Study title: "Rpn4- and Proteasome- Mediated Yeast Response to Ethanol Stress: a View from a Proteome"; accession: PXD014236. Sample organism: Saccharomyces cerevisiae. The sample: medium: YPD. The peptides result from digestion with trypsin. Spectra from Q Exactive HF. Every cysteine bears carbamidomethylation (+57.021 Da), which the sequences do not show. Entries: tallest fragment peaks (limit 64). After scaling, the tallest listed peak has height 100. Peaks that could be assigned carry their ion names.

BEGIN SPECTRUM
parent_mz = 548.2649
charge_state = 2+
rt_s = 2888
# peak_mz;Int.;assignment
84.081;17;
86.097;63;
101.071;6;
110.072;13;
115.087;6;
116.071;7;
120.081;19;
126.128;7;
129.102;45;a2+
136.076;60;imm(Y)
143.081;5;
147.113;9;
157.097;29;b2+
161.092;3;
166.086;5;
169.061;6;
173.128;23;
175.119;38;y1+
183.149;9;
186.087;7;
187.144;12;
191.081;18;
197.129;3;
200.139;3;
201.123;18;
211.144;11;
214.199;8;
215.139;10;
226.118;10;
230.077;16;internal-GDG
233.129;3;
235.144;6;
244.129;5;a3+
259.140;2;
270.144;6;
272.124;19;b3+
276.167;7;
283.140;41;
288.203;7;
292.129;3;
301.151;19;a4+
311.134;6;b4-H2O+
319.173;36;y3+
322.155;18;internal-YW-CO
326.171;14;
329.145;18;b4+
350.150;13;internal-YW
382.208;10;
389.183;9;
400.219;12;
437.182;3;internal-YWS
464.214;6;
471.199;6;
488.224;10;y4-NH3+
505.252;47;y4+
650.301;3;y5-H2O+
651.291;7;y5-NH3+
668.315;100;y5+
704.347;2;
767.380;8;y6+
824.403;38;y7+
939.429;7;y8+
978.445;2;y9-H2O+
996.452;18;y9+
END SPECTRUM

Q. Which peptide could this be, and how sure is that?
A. VGDGVYWSGR, probability 0.99

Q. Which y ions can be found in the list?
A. y1, y3, y4, y5, y6, y7, y8 and y9.

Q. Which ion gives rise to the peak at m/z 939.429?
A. The peak at m/z 939.429 is the ion y8+, which here means the last 8 residues (DGVYWSGR), charge 1+.